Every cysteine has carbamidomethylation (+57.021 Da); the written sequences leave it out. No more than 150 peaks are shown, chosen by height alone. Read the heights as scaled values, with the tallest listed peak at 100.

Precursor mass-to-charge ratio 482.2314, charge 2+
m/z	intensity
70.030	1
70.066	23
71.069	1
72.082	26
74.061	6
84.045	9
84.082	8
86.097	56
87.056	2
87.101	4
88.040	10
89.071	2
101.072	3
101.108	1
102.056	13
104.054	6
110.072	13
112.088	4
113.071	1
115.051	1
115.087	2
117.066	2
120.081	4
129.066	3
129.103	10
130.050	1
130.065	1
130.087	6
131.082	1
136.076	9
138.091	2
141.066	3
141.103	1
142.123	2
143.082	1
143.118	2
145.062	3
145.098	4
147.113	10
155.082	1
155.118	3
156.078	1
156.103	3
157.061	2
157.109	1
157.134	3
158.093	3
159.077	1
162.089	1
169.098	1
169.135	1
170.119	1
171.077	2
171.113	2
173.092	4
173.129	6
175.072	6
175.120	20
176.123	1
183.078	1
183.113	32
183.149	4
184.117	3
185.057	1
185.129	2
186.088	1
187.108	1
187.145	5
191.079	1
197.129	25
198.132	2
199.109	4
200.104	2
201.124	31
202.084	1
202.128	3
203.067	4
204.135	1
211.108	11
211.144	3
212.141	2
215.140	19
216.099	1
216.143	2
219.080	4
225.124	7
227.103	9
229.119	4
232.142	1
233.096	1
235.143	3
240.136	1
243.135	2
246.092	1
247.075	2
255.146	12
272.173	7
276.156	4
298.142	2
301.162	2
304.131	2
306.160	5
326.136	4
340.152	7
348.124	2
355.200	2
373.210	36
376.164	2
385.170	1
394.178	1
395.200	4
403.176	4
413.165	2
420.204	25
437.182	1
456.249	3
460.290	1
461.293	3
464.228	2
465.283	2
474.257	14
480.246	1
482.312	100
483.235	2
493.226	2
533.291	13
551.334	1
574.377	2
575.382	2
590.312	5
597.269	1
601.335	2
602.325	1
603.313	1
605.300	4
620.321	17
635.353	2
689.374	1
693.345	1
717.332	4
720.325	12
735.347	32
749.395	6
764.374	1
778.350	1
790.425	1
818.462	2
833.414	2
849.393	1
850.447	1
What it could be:
  EVDSINMR: confident, 99%
Molecular formula: C38H66N12O15S
Bond coverage: 6 of 7
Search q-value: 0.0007
Organism: Streptomyces rimosus
Residues the ladder does not order: E1-V2
What each peak is: imm(V) = 72.082 | imm(E-H2O) = 84.045 | imm(L/I) = 86.097 | imm(N) = 87.056 | imm(L/I) 13C = 87.101 | imm(D) = 88.040 | a1 = 102.056 | imm(M) = 104.054 | imm(R-NH3) = 112.088 | y1-H2O = 157.109 | y1-NH3 = 158.093 | y1 = 175.120 | y1 13C = 176.123 | a2 = 201.124 | a2 13C = 202.128 | b2-H2O = 211.108 | b2 = 229.119 | y2 = 306.160 | b3-H2O = 326.136 | y3-NH3 = 403.176 | b4-H2O = 413.165 | y3 = 420.204 | y4 = 533.291 | y5 = 620.321 | y6-H2O = 717.332 | y6 = 735.347

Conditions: Sample species: Streptomyces rimosus subsp. rimosus. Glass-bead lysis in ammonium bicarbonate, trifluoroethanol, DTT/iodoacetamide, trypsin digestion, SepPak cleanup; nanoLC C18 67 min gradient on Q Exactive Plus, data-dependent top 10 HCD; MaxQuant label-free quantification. Sample details: material: cells. Digestion of the proteins employed trypsin. The peak lists were processed by MaxQuant, which moves fragments of known charge to their 1+ m/z.